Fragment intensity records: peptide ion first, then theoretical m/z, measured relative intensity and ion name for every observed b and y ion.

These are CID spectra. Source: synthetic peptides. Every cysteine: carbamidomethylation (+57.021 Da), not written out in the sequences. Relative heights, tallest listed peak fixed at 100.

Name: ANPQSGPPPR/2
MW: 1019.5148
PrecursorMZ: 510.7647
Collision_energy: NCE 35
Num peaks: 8
186.087 3 b2
418.225 100 y8++
466.277 6 y4
498.231 3 b5
523.299 4 y5
555.252 3 b6
610.331 3 y6
835.442 13 y8

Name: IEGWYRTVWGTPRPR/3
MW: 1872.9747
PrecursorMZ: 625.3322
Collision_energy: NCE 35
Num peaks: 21
214.640 17 y3++
243.134 13 b2
263.166 9 y4++
272.172 9 y2
300.155 4 b3
342.201 9 y6++
435.241 22 y7++
525.326 35 y4
535.299 9 y9++
596.301 4 b9++
613.349 13 y10++
683.395 17 y6
694.881 17 y11++
787.921 13 y12++
801.912 13 b13++
816.431 100 y13++
850.439 26 b14++
869.474 13 y7
880.953 52 y14++
906.447 4 b7
1005.515 17 b8

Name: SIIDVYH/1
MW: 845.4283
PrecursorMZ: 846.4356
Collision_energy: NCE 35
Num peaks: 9
314.207 7 b3
319.140 100 y2
418.208 37 y3
429.234 46 b4
528.303 61 b5
533.235 48 y4
646.320 86 y5
691.366 44 b6
759.404 5 y6

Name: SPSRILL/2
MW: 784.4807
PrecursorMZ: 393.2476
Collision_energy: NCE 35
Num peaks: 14
132.102 24 y1
185.092 16 b2
245.186 16 y2
271.158 4 b5++
272.124 1 b3
327.700 100 b6++
349.732 41 y6++
358.270 3 y3
428.225 6 b4
514.371 4 y4
541.309 32 b5
601.403 43 y5
654.393 86 b6
698.456 2 y6

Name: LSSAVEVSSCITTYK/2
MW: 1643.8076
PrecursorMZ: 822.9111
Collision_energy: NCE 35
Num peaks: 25
310.176 7 y2
359.193 3 b4
411.224 21 y3
458.261 12 b5
512.271 29 y4
587.304 12 b6
625.356 6 y5
679.337 2 y12++
686.372 26 b7
722.853 8 y13++
773.404 12 b8
785.386 20 y6
860.436 3 b9
872.418 48 y7
959.450 100 y8
1020.467 3 b10
1058.519 47 y9
1133.551 11 b11
1187.561 70 y10
1234.598 14 b12
1286.630 14 y11
1335.646 5 b13
1357.667 3 y12
1444.699 1 y13
1498.709 7 b14

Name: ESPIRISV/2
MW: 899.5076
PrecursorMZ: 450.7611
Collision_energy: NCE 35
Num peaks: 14
205.118 34 y2
217.082 6 b2
318.202 13 y3
342.724 100 y6++
348.706 6 b6++
386.240 2 y7++
392.222 25 b7++
427.219 11 b4
474.303 38 y4
583.320 6 b5
587.388 2 y5
684.440 23 y6
696.404 45 b6
783.436 6 b7

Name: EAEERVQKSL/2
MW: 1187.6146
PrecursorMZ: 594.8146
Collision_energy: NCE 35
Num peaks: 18
201.087 8 b2
219.134 16 y2
330.130 4 b3
347.229 20 y3
421.704 4 b7++
430.253 16 y7++
475.287 12 y4
485.751 20 b8++
494.775 24 y8++
529.267 100 b9++
530.293 32 y9++
615.273 8 b5
714.342 16 b6
730.457 12 y6
842.400 48 b7
859.500 12 y7
970.495 36 b8
988.542 4 y8

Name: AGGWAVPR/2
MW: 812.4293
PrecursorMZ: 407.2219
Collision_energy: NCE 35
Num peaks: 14
129.066 2 b2
186.087 2 b3
272.172 52 y2
314.682 10 y5++
343.193 21 y6++
371.240 42 y3
372.167 61 b4
442.277 100 y4
443.204 41 b5
542.272 39 b6
628.357 8 y5
639.325 2 b7
685.378 6 y6
742.399 2 y7

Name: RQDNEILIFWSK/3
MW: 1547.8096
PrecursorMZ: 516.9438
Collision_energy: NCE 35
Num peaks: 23
234.145 5 y2
284.150 1 y4++
285.167 1 b2
322.143 11 b5++
340.692 33 y5++
378.685 71 b6++
397.234 43 y6++
400.194 3 b3
420.224 20 y3
435.227 84 b7++
453.776 12 y7++
491.769 65 b8++
565.304 24 b9++
567.293 88 y4
643.279 82 b5
658.343 16 b10++
680.377 99 y5
701.859 15 b11++
756.363 66 b6
793.461 100 y6
869.448 30 b7
906.545 5 y7
982.532 2 b8